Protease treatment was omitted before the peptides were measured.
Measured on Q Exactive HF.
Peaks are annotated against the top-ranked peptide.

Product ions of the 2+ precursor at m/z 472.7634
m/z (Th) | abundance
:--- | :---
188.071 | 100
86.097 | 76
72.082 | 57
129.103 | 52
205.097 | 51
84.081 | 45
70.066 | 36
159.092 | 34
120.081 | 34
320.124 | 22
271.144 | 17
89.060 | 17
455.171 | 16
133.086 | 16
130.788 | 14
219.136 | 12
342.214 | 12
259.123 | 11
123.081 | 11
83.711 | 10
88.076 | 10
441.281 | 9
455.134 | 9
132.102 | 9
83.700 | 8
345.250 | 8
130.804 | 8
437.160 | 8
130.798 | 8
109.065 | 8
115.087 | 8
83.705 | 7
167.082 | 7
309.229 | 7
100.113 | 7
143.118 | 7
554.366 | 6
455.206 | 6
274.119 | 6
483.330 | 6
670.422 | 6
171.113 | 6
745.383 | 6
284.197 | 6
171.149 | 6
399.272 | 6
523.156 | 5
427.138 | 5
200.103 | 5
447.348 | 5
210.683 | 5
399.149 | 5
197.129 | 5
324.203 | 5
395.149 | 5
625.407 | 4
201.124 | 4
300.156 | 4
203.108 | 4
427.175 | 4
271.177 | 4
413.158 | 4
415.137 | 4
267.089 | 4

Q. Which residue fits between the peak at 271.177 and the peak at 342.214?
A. A difference of 71.037 is observed; it matches alanine (A), residue mass 71.037.

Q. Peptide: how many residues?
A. It has 9 residues.

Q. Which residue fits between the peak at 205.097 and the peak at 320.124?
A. For a gap of 115.027, the match is aspartate (D), with residue mass 115.027.

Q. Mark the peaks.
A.
- y1, 205.097
- y2, 320.124
- b3, 271.177
- b4, 342.214
- b5, 441.281
- b6, 554.366
- b7, 625.407
- b4-H2O, 324.203
- a2, 115.087
- AVL internal, 284.197
- LAD internal, 300.156
- immonium V, 72.082
- immonium K-NH3, 84.081
- immonium L/I, 86.097
- immonium W, 159.092

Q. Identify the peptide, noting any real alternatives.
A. AAKAVLADW
Confidence: firm

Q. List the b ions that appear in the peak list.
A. b3, b4, b5, b6 and b7.

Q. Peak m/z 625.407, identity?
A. m/z 625.407 = b7; the first 7 residues (AAKAVLA), charge 1+.